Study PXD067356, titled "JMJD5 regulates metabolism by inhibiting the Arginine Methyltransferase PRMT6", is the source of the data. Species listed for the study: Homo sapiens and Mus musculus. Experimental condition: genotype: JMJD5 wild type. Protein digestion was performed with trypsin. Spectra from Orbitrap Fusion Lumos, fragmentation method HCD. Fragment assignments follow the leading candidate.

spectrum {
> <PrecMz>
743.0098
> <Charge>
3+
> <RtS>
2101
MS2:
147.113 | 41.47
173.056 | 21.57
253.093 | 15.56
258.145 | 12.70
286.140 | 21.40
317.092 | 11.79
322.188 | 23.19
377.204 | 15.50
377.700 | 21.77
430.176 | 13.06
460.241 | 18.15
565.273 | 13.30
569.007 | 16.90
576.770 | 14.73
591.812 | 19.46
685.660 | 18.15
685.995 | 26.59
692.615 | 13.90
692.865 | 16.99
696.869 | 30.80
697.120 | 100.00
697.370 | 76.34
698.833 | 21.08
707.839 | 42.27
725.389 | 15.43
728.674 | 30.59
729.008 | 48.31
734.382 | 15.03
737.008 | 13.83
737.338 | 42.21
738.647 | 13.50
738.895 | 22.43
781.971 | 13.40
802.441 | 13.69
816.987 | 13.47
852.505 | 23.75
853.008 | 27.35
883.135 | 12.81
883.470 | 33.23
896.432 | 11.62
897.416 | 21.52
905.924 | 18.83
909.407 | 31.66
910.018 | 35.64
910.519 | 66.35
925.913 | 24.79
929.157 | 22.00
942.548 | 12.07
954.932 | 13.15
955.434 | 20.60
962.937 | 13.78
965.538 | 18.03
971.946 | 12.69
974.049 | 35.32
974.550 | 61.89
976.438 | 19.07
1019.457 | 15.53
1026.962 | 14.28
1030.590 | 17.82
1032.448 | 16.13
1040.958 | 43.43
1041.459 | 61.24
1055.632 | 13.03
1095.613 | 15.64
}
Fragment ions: y1 +K = 147.113; y3 +TE = 377.204; y10++ = 576.770; y15++ = 905.924; y17+++ +LM = 685.660; b1 +[Carbamyl]-E = 173.056; b2 +L = 286.140; b15++ = 925.913; b16++ +T = 976.438; b17++ +E = 1040.958; y15-NH3++ = 897.416; y16-NH3++ = 962.937; b17-NH3++ = 1032.448; a2 = 258.145; p-H2O+++ = 737.008; p-NH3+++ = 737.338; y17+++ M+1 = 685.995; b17++ M+1 = 1041.459
Sequence: [Carbamyl]-ELMPRFEEAC[Carbamidomethyl]GRTTETEK
Est. probability: 40%
Other contenders: -